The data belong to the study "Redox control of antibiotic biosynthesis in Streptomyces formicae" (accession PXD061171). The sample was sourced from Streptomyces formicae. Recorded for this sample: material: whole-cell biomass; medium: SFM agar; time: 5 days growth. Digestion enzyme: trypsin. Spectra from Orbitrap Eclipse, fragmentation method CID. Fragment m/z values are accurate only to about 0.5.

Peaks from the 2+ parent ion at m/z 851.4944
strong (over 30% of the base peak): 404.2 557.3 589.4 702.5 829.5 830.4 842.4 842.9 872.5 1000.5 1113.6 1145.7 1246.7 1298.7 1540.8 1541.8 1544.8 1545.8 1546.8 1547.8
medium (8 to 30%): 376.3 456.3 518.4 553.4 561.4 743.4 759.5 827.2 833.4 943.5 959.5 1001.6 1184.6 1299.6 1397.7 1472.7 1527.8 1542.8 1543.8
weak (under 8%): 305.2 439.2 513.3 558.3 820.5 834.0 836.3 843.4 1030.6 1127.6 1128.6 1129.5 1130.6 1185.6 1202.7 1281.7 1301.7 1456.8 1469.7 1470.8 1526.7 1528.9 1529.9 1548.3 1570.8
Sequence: [TMTpro]-VNALGISGETPLAR (confidence 0.99)
Modifications: a TMTpro tag on the N-terminus | Chemical formula: C68[13C]7H129N19[15N]2O23 | Monoisotopic mass: 1700.9746 Da | Mass error: -0.2 ppm | Explained intensity: 60%
Annotated peaks:
y4	456.3
y5 +T	557.3
y7 +GE	743.4
y8 +S	830.4
y9 +I	943.5
y10 +G	1000.5
y11 +L	1113.6
y12 +A	1184.6
y13 +N	1298.7
b1 +[TMTpro]-V	404.2
b2 +N	518.4
b3 +A	589.4
b4 +L	702.5
b5 +G	759.5
b6 +I	872.5
b7 +S	959.5
b9 +GE	1145.7
b10 +T	1246.7
b12 +PL	1456.8
b13 +A	1527.8
y4-NH3	439.2
y13-NH3	1281.7
b9-H2O	1127.6
b9-NH3	1128.6
a1	376.3
a3	561.4
precursor-H2O 2+	842.9
y5 isotope	558.3
y10 isotope	1001.6
b9-NH3 isotope	1129.5
y12 isotope	1185.6
y13 isotope	1299.6
b13 isotope	1528.9